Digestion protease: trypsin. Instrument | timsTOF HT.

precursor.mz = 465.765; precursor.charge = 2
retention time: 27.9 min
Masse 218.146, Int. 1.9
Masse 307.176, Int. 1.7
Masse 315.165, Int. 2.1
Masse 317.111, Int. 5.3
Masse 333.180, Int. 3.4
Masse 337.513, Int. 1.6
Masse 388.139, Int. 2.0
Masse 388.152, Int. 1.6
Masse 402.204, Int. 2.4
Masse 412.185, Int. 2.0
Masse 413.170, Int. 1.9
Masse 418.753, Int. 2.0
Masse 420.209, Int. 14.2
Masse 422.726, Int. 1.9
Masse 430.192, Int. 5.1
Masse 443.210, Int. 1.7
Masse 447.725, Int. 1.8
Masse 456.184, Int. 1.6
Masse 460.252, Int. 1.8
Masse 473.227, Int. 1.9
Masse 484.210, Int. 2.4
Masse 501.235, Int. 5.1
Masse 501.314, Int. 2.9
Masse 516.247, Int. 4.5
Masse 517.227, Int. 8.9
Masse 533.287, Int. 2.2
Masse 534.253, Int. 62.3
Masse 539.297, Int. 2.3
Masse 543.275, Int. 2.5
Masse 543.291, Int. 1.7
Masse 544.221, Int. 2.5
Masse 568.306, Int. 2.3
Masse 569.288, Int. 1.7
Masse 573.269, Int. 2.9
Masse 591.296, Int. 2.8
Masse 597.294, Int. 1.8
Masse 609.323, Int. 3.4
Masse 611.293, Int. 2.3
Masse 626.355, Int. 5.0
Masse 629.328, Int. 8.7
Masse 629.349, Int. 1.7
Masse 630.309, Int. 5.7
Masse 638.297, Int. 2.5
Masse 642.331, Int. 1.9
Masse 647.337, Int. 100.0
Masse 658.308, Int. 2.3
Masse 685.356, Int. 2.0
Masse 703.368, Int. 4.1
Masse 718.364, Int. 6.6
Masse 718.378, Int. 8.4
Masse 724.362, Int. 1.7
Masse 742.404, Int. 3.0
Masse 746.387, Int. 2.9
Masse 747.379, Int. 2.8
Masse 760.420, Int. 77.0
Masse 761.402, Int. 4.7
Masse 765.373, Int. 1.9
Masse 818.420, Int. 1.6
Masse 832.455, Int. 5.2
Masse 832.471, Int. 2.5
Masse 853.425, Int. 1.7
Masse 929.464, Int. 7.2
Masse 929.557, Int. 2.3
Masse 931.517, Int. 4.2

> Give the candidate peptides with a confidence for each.
1) GIILNSDAK	secure

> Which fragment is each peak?
315.17 is y3-H2O, 317.11 is int(NSD), 333.18 is y3, 420.21 is y4, 430.19 is int(LNSD), 516.25 is y5-H2O, 517.23 is y5-NH3, 534.25 is y5, 629.33 is y6-H2O, 630.31 is y6-NH3, 647.34 is y6, 742.40 is y7-H2O, 760.42 is y7

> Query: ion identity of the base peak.
m/z 647.337 corresponds to y6, i.e. the last 6 residues (LNSDAK), charge 1+.